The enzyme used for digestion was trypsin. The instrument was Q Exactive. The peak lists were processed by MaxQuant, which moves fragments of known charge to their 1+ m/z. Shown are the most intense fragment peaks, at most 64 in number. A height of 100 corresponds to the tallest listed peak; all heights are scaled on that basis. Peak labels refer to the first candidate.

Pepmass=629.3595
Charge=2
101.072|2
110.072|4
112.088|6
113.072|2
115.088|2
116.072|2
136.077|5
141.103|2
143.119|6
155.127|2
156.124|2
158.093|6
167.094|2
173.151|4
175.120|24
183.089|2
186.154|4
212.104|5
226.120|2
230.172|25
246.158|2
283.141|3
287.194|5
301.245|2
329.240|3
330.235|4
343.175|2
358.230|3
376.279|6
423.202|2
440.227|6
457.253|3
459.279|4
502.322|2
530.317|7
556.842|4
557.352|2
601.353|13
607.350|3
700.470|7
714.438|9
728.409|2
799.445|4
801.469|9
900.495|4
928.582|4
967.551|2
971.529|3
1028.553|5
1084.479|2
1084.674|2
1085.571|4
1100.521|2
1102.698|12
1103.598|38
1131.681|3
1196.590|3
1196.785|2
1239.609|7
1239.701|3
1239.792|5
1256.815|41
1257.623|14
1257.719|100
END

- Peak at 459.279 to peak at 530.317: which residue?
  The gap equals 71.038 and corresponds to alanine (A), which has a residue mass of 71.037.

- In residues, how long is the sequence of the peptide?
  11 residues long.

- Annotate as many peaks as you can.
  175.120 y1 +R, 246.158 y2 +A, 457.253 y4 +PN, 728.409 y7 +ALS, 799.445 y8 +A, 900.495 y9 +T, 971.529 y10 +A, 287.194 b1 +[TMT6plex]-G, 358.230 b2 +A, 459.279 b3 +T, 530.317 b4 +A, 601.353 b5 +A, 714.438 b6 +L, 801.469 b7 +S, 158.093 y1-NH3, 343.175 y3-NH3, 440.227 y4-NH3, 330.235 a2, 502.322 a4, 1257.719 p, 283.141 int. PNA, 112.088 immonium R-NH3, 230.172 tag ion

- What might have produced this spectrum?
    [TMT6plex]-GATAALSPNAR - 0.99